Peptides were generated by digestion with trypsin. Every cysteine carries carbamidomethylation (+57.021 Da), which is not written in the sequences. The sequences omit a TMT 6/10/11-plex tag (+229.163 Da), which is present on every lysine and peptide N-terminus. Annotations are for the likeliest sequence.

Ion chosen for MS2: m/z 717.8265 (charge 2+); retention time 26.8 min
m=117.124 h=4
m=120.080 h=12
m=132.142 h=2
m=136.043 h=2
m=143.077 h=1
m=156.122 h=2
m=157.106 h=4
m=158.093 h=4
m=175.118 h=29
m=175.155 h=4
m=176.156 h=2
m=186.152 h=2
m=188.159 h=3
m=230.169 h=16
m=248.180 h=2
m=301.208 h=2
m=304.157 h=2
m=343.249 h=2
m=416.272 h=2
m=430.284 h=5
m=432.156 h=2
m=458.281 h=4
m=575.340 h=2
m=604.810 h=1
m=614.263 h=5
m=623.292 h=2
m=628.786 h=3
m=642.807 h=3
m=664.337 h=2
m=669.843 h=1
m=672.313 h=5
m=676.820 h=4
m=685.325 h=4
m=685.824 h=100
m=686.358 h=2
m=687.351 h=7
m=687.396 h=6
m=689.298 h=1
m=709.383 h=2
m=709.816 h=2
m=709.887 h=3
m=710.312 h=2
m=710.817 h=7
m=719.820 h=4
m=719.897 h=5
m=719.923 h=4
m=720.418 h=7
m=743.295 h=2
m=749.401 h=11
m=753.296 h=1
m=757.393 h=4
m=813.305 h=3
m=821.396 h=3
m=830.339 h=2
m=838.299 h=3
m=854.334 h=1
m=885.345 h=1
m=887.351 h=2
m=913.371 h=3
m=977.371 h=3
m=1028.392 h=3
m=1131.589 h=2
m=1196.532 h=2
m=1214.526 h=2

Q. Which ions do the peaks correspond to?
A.
m/z 158.09: y1-NH3
m/z 175.12: y1
m/z 230.17: tag ion
m/z 304.16: y2
m/z 343.25: b1
m/z 430.28: a2
m/z 458.28: b2
m/z 614.26: y4
m/z 685.82: p-CH4SO(2+)
m/z 743.30: y5
m/z 757.39: b5-CH4SO
m/z 813.31: y6-NH3
m/z 821.40: b5
m/z 830.34: y6
m/z 913.37: y7-CH4SO
m/z 977.37: y7
m/z 1028.39: y8-CH4SO
m/z 1196.53: b8-CH4SO

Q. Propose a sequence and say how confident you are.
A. LDM[Oxidation]SEYM[Oxidation]ER
Confidence: 99%
Could also be: none close

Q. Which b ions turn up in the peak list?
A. b1, b2 and b5.

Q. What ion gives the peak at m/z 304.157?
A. m/z 304.157 = y2; the last 2 residues (ER), charge 1+.

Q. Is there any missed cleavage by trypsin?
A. Count: 0.

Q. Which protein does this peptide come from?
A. ATPase AAA-type core domain-containing protein (HaLaN_09936, A0A699Z3W4, Haematococcus lacustris), residues 71 to 79 (shared; other genes: 1).